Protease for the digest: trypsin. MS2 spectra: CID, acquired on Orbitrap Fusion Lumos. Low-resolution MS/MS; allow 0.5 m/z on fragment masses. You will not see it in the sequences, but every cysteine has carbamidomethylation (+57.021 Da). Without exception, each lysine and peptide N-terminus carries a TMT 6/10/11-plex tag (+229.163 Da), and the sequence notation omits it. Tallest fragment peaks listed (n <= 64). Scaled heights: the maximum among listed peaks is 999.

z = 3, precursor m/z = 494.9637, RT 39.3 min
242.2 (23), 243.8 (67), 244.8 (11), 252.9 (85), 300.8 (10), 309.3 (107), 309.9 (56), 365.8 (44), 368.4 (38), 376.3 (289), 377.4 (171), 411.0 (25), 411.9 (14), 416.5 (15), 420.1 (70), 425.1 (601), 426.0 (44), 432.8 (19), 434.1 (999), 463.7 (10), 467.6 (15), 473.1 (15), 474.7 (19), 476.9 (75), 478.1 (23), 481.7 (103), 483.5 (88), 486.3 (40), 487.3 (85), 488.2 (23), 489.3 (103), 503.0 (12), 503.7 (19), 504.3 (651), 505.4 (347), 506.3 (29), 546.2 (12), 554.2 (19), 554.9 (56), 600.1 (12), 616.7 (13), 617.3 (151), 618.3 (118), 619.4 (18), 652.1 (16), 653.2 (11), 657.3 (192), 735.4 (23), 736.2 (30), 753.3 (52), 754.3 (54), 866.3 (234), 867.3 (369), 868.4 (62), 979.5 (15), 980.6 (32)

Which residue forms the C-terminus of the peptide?
Lysine, written K.

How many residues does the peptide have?
Length: 8 residues.

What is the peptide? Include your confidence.
M(ox)FQTLIQK
Probability correct: 0.99

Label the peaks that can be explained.
252.9 y2++; 309.3 y3++; 365.8 y4++; 376.3 y1+; 425.1 b5-H2O++; 434.1 b5++; 481.7 b6-H2O++ or b6-NH3++; 486.3 y2-H2O+; 487.3 y2-NH3+; 488.2 y2-NH3+ 13C; 489.3 precursor-H2O+++; 504.3 y2+; 617.3 y3+; 735.4 b4-H2O+; 753.3 b4+; 866.3 b5+

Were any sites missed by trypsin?
No.

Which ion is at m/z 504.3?
m/z 504.3 corresponds to y2+, i.e. the last 2 residues (QK), charge 1+.